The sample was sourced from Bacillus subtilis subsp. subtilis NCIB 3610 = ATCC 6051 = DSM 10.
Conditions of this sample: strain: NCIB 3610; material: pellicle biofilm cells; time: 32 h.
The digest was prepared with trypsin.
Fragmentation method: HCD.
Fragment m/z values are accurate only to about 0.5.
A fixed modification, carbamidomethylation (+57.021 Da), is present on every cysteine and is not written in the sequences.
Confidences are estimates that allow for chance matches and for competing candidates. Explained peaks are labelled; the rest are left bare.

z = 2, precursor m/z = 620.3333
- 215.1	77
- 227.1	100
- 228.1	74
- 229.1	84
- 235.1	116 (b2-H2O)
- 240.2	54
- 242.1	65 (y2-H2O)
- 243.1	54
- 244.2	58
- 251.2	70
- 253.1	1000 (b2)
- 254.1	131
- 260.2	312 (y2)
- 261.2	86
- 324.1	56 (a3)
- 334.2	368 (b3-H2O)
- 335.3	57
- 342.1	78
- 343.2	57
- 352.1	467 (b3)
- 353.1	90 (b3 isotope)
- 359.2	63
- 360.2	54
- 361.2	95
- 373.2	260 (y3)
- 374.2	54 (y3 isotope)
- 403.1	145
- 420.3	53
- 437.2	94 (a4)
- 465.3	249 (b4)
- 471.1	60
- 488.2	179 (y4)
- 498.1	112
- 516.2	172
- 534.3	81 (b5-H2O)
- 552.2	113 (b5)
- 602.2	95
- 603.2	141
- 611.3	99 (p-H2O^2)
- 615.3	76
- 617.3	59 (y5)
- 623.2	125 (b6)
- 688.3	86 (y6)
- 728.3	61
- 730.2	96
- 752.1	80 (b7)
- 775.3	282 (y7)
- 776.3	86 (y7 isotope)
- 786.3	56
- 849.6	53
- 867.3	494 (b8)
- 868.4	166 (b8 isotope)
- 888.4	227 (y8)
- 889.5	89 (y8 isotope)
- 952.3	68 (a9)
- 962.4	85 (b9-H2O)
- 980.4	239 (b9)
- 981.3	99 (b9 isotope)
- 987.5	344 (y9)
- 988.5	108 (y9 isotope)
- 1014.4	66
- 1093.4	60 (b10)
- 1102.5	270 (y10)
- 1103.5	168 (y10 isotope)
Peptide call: HDVISAEDLLK - secure, 99%
Chemical formula: C54H90N14O19
Calculated mass: 1238.6507 Da
Bonds covered: 10 of 10